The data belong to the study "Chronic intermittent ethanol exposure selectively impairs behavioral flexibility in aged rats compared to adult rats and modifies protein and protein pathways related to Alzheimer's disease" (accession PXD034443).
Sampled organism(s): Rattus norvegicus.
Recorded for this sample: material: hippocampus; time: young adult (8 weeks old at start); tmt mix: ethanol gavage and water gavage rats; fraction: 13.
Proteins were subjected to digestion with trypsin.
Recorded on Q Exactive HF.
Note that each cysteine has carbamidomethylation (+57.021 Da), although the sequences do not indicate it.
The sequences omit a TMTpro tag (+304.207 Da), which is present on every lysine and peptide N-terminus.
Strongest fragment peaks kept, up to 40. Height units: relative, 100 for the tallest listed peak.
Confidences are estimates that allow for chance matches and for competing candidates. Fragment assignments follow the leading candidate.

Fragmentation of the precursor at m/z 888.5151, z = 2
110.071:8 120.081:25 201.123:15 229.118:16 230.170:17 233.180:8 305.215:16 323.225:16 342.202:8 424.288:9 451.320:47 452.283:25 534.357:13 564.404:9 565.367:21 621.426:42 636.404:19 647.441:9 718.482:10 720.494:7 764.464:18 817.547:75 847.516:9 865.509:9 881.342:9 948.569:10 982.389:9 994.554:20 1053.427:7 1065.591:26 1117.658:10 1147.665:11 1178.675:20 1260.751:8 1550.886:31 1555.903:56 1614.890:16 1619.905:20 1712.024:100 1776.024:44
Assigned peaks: y(1) (451.320) | b(1) (452.283) | b(2) (565.367) | b(3) (636.404) | b(4) (764.464) | b(5) (865.509) | b(6) (994.554) | b(7) (1065.591) | b(8) (1178.675) | y(2)-CH4SO (534.357) | y(3)-CH4SO (647.441) | y(4)-CH4SO (718.482) | y(5)-CH4SO (847.516) | y(6)-CH4SO (948.569) | y(8)-CH4SO (1147.665) | y(9)-CH4SO (1260.751) | a(1) (424.288) | precursor (1776.024) | Imm-F (120.081) | whole tag (305.215)
Shortlist:
1. FLAQTEALM(+15.99)K (prob. 0.99)
PTMs: oxidation on M9 | Chemical formula: C68[13C]14H136N14[15N]4O22S | Calculated monoisotopic mass: 1775.0148 Da | Intensity explained: 44% | Bonds covered: 9 of 9 | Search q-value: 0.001 | Protein: Glucose-6-phosphate isomerase (Gpi, Q6P6V0) | Species: Rattus norvegicus | Observed mass: 1775.016 Da | Order taken from the database: none